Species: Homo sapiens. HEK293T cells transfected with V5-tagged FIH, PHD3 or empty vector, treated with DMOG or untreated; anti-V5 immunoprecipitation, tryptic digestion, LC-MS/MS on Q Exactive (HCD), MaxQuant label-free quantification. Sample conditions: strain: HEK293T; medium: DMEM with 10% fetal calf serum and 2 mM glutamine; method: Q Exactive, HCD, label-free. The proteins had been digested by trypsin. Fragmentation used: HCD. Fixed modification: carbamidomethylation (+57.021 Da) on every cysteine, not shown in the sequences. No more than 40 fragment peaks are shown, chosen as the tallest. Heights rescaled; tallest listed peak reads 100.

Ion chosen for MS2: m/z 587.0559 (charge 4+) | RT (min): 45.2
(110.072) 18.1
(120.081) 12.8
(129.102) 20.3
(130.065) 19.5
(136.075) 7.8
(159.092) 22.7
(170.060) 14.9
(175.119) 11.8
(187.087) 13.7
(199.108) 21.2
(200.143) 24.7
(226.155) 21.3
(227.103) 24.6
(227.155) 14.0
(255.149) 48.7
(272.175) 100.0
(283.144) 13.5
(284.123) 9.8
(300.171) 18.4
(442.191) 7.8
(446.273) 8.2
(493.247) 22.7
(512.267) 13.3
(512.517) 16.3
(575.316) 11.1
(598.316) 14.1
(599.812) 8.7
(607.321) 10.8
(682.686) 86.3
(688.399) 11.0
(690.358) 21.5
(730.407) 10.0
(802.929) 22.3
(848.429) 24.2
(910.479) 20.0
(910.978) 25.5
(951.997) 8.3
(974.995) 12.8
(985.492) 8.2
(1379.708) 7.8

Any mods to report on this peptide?
No modification to report.

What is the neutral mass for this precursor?
2344.194 Da, from (m/z − 1.00728) × 4.

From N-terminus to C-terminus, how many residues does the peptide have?
Residues: 21.

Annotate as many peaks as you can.
175.119 = y(1) +R | 446.273 = y(4) +SAL | 575.316 = y(5) +E | 688.399 = y(6) +L | 848.429 = y(7) +C | 985.492 = y(8) +H | 493.247 = y(8)^2+ | 598.316 = y(10)^2+ +PL | 1379.708 = y(12) +PS | 690.358 = y(12)^2+ | 802.929 = y(14)^2+ +PK | 910.479 = y(17)^2+ +GSA | 607.321 = y(17)^3+ | 974.995 = y(18)^2+ +E | 682.686 = y(19)^3+ +P | 512.267 = y(19)^4+ | 300.171 = b(2) +WL | 272.175 = a(2) | 199.108 = internal PE-28 | 226.155 = internal PK | 227.103 = internal PE | 284.123 = internal PEG | 442.191 = internal PEGSA | 110.072 = immonium H | 159.092 = immonium W | 512.517 = y(19)^4+ iso1 | 910.978 = y(17)^2+ iso1

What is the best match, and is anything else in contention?
- WLPEGSAPKPSPLHCLESALR [0.99]